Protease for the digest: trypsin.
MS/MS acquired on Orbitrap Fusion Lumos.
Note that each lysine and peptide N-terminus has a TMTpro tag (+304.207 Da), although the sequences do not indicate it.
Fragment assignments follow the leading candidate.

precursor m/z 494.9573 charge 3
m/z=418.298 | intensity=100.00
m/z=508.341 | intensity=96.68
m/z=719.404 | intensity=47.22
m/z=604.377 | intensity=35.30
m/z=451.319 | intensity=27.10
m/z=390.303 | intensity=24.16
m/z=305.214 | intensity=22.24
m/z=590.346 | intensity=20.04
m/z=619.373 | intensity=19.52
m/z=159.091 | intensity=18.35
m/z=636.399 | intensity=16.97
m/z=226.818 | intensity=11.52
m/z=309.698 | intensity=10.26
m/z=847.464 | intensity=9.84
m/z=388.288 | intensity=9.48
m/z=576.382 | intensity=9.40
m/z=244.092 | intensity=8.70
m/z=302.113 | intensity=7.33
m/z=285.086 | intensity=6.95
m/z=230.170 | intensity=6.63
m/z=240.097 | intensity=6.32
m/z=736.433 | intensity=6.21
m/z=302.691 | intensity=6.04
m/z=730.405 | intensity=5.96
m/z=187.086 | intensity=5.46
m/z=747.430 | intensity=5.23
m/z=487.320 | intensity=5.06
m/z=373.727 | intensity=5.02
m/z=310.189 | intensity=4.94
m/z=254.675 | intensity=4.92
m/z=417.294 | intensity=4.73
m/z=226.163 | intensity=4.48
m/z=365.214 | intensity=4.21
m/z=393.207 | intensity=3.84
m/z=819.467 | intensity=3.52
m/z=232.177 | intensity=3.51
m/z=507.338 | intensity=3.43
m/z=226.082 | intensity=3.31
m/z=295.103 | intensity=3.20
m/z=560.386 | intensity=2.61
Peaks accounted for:
imm(W): 159.091
y1^2: 226.163
int DQ: 244.092
y2^2: 254.675
int WD: 302.113
cleaved tag: 305.214
y3-NH3^2: 310.189
a1: 390.303
b1: 418.298
y1: 451.319
y2: 508.341
a2: 576.382
b2: 604.377
y3-NH3: 619.373
y3: 636.399
b3: 719.404
y4-NH3: 747.430
a4: 819.467
b4: 847.464
Matches:
- LWDQQGK (0.75)
- IWDQQGK (0.20)
I/L variants: identical fragment masses.
Observed mass: 1481.850 Da